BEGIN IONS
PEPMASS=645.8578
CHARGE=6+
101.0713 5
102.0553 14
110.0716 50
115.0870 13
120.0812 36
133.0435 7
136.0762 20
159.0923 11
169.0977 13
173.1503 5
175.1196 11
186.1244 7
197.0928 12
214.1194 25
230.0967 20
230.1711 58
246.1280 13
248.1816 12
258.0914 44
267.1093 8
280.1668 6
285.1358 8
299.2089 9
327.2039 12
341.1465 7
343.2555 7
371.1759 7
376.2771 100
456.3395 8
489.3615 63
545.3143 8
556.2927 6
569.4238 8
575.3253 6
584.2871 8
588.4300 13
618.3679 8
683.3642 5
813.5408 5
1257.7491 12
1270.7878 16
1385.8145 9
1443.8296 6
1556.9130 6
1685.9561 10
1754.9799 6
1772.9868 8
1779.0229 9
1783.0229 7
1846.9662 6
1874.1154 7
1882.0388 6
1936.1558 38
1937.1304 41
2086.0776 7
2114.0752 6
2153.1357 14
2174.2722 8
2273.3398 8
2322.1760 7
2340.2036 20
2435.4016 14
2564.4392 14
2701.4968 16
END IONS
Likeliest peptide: VNPC[Carbamidomethyl]IGGVILFHETLYQK[TMT6plex]ADDGRPFPQVIK[TMT6plex] [probable]
PTMs: carbamidomethylation on C4, a TMT 6/10/11-plex tag on K18 and a TMT 6/10/11-plex tag on K30
Share of listed intensity explained: 49%
Bonds covered: 8 of 29
Protein's organism: Homo sapiens
Explained peaks: imm(Q) 101.0713 | imm(E) 102.0553 | imm(H) 110.0716 | imm(F) 120.0812 | imm(C(cam)) 133.0435 | imm(Y) 136.0762 | a(2) 186.1244 | b(2)-NH3 197.0928 | b(2) 214.1194 | intact tag 230.1711 | int IGGV 327.2039 | int PC[Carbamidomethyl]I 371.1759 | y(1) 376.2771 | y(2) 489.3615 | a(5) 556.2927 | b(5) 584.2871 | y(3) 588.4300 | y(5) 813.5408 | y(9) 1270.7878 | y(10) 1385.8145

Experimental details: The specimen is from Homo sapiens. Human iPSC-derived alveolar epithelial type 2 cells (iAEC2s) engineered with a doxycycline-inducible oncogenic KRAS G12D cassette were used to model the earliest events of lung adenocarcinoma initiation. Dox-exposed and vehicle-exposed cells were compared by TMT-labelled deep proteomics and phosphoproteomics; all eight samples were pooled in one TMT set, so every run holds both conditions. Recorded for this sample: strain: iPSC line with NKX2-1 GFP and SFTPC tdTomato reporters; material: iPSC-derived alveolar epithelial type 2 cells; genotype: doxycycline-inducible KRAS G12D in AAVS1; extract: whole proteome; tmt mix: doxycycline vs vehicle. Enzyme used for proteolysis: trypsin. Note that the instrument was Q Exactive HF-X. Charge deconvolution was applied to those fragments whose charge was readable.